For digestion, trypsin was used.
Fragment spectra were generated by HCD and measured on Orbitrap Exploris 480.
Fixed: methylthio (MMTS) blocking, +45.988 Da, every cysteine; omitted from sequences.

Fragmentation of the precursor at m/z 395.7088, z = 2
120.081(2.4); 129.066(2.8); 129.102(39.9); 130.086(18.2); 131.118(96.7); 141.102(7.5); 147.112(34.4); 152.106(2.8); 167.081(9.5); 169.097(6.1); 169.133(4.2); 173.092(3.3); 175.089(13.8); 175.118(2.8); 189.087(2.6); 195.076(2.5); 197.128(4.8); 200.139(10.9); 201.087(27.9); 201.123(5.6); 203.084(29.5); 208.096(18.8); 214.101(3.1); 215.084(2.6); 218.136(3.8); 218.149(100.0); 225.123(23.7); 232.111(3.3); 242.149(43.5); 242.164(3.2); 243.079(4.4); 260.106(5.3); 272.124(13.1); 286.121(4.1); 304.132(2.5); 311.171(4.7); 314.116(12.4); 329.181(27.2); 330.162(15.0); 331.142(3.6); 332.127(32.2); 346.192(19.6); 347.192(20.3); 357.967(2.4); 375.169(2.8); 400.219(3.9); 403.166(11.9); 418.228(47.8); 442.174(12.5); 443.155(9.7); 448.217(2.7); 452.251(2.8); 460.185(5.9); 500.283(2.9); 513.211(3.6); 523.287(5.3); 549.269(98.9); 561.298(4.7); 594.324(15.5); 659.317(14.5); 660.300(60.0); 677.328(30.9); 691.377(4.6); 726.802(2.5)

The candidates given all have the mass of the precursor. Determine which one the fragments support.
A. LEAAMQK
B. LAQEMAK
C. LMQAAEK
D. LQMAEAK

D, peptide LQMAEAK. Totals of matched b and y ions: 2 for A, 3 for B, 4 for C and 7 for D.

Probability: 0.99
Fragment ions: 147.112 [y1 +K], 218.149 [y2 +A], 347.192 [y3 +E], 418.228 [y4 +A], 549.269 [y5 +M], 677.328 [y6 +Q], 242.149 [b2 +LQ], 129.102 [y1-H2O], 130.086 [y1-NH3], 200.139 [y2-H2O], 201.123 [y2-NH3], 329.181 [y3-H2O], 330.162 [y3-NH3], 400.219 [y4-H2O], 659.317 [y6-H2O], 660.300 [y6-NH3], 225.123 [b2-NH3], 173.092 [internal AE-CO], 175.089 [internal MA-CO], 201.087 [internal AE], 203.084 [internal MA], 232.111 [internal QM-CO], 260.106 [internal QM], 272.124 [internal AEA], 314.116 [internal MAE-H2O], 331.142 [internal QMA], 332.127 [internal MAE], 403.166 [internal MAEA], 460.185 [internal QMAE]